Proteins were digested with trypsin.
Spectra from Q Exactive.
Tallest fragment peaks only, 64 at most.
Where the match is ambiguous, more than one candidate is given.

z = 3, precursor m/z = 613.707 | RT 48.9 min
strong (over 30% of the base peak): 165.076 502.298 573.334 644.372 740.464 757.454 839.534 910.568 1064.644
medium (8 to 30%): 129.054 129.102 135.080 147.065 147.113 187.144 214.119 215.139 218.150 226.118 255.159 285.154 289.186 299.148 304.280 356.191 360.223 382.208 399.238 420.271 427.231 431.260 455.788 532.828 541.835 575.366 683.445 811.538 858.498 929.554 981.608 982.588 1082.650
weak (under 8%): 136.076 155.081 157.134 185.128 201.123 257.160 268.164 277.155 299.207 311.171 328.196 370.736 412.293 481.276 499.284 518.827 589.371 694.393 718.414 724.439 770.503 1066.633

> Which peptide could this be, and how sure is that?
KGILTGLGVAATLAAAAAAAK
Est. probability: 0.99
Alternative assignments: none in contention

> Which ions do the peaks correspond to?
- 147.113: y1
- 218.150: y2
- 289.186: y3
- 360.223: y4
- 431.260: y5
- 502.298: y6
- 573.334: y7
- 644.372: y8
- 757.454: y9
- 858.498: y10
- 299.207: b3
- 412.293: b4
- 683.445: b7
- 740.464: b8
- 370.736: b8(2+)
- 839.534: b9
- 420.271: b9(2+)
- 910.568: b10
- 455.788: b10(2+)
- 981.608: b11
- 1082.650: b12
- 541.835: b12(2+)
- 129.102: y1-18
- 201.123: y2-17
- 1064.644: b12-18
- 532.828: b12-18(2+)
- 589.371: b13-18(2+)
- 811.538: a9
- 157.134: int LA-28
- 185.128: int LA
- 187.144: int LT-28
- 214.119: int AAA
- 215.139: int LT
- 285.154: int AAAA

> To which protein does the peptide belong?
Dense granule protein 4 (GRA4, Q27002), residues 274 to 294.

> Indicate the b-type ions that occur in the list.
b3, b4, b7, b8, b9, b10, b11 and b12.

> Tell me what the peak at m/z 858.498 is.
The peak at m/z 858.498 is the ion y10, which here means the last 10 residues (TLAAAAAAAK), charge 1+.

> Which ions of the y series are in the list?
y1, y2, y3, y4, y5, y6, y7, y8, y9 and y10.